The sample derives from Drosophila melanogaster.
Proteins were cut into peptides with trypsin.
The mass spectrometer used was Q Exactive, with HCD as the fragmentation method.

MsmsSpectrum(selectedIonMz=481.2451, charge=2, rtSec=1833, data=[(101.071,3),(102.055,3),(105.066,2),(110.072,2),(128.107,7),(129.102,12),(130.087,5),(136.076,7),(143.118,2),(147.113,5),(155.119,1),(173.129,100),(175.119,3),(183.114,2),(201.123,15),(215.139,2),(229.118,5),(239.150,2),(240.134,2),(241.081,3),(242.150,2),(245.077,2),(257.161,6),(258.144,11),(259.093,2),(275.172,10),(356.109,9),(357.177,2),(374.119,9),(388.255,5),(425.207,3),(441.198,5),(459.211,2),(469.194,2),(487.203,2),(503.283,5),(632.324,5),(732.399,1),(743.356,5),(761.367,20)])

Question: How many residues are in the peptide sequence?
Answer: A total of 8 residues.

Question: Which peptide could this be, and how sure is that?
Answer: SIEEDIQK 99%

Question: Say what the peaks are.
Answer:
ion	m/z
imm. Q	101.071
imm. E	102.055
y1-H2O	129.102
y1-NH3	130.087
y1	147.113
a2	173.129
b2-H2O	183.114
b2	201.123
internal DI	229.118
internal EE-H2O	241.081
internal IQ	242.150
internal ED	245.077
y2-H2O	257.161
y2-NH3	258.144
internal EE	259.093
y2	275.172
internal EED-H2O	356.109
internal DIQ	357.177
internal EED	374.119
y3	388.255
b4-H2O	441.198
b4	459.211
internal IEED	487.203
y4	503.283
y5	632.324
y6-H2O	743.356
y6	761.367

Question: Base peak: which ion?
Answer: The ion at m/z 173.129 is a2, corresponding to the first 2 residues (SI), charge 1+, minus CO.